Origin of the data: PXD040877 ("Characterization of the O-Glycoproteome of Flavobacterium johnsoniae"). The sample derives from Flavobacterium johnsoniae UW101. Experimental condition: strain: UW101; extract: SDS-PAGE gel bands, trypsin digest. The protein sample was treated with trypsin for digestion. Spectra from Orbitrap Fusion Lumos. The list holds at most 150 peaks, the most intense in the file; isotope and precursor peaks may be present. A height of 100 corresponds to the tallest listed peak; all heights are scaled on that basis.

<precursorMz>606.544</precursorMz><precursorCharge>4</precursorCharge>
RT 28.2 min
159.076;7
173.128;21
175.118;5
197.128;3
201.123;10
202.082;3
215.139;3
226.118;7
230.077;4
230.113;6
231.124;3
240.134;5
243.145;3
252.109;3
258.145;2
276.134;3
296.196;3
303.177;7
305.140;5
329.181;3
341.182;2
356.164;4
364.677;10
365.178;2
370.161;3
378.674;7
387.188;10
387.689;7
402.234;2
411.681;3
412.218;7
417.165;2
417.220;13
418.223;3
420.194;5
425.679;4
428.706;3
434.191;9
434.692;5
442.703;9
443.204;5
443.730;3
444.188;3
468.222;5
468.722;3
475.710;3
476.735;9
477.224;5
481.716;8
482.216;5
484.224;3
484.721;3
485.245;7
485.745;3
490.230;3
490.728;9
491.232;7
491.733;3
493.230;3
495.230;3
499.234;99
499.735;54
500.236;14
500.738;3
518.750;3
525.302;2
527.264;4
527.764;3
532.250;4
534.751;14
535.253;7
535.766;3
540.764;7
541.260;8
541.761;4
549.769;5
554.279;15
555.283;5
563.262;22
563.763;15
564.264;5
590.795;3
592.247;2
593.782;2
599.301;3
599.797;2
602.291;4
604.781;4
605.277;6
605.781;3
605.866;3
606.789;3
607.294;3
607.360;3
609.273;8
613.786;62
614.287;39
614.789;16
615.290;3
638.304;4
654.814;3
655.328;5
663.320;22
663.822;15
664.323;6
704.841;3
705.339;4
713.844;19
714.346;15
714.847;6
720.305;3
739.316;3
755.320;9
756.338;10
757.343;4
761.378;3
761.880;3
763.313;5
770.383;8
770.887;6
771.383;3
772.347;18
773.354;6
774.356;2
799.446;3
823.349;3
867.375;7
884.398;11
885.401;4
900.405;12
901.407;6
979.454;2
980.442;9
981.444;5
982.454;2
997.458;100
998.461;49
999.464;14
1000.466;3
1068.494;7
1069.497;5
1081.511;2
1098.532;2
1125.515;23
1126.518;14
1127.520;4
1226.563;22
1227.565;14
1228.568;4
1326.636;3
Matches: {"NDKHNFQLTVTGAPQW[+31.9898]HNQR": 0.90}
Theoretical neutral mass: 2422.1527 Da; Measured neutral mass: 2422.147 Da
Explained peaks:
997.458 y7+
499.234 y7++
613.786 y10++
499.735 y7++ isotope
998.461 y7+ isotope
614.287 y10++ isotope
1125.515 y9+
663.320 y11++
1226.563 y10+
563.262 y9++
173.128 int. TV-CO
772.347 y5+
614.789 y10++ 2nd isotope
554.279 y4+
563.763 y9++ isotope
663.822 y11++ isotope
1227.565 y10+ isotope
500.236 y7++ 2nd isotope
999.464 y7+ 2nd isotope
1126.518 y9+ isotope
534.751 y8++
417.220 y3+
900.405 y6+
884.398 b7+
201.123 int. TV
756.338 b6+
442.703 b7++
434.191 b7-NH3++
755.320 y5-NH3+
490.728 b8-NH3++
770.383 y13++
609.273 b5+
541.260 b9-NH3++
540.764 b9-H2O++
159.076 int. TG
1068.494 y8+
535.253 y8++ isotope
226.118 int. PQ
867.375 b7-NH3+
378.674 b6++
303.177 y2+
491.232 b8-NH3++ isotope
773.354 y5+ isotope
664.323 y11++ 2nd isotope
230.113 int. TGA
770.887 y13++ isotope
901.407 y6+ isotope
605.277 y10-H2O++ isotope
175.118 y1+
240.134 int. VTG-H2O
1069.497 y8+ isotope
564.264 y9++ 2nd isotope
555.283 y4+ isotope
477.224 b4-H2O+
549.769 b9++
305.140 b5++
443.204 b7++ isotope
434.692 b7-NH3++ isotope
885.401 b7+ isotope
604.781 y10-H2O++
230.077 b2+
1228.568 y10+ 2nd isotope
757.343 b6+ isotope
1127.520 y9+ 2nd isotope
602.291 precursor-NH3++++
705.339 b13-NH3++
541.761 b9-NH3++ isotope
197.128 int. LT-H2O
276.134 int. FQ
605.781 y10-H2O++ 2nd isotope
202.082 a2+
1000.466 y7+ 3rd isotope
444.188 int. PQW[+31.9898]
491.733 b8-NH3++ 2nd isotope
739.316 b6-NH3+
495.230 b4+
418.223 y3+ isotope
252.109 int. HN
500.738 y7++ 3rd isotope
599.301 b10++
761.378 y13-H2O++
329.181 int. VTGA
771.383 y13++ 2nd isotope
615.290 y10++ 3rd isotope
215.139 int. LT
590.795 b10-NH3++
761.880 y13-H2O++ isotope
370.161 b6-NH3++
823.349 int. PQW[+31.9898]HNQ
592.247 b5-NH3+
774.356 y5+ 2nd isotope
258.145 int. VTG
599.797 b10++ isotope
1098.532 b9+
1081.511 b9-NH3+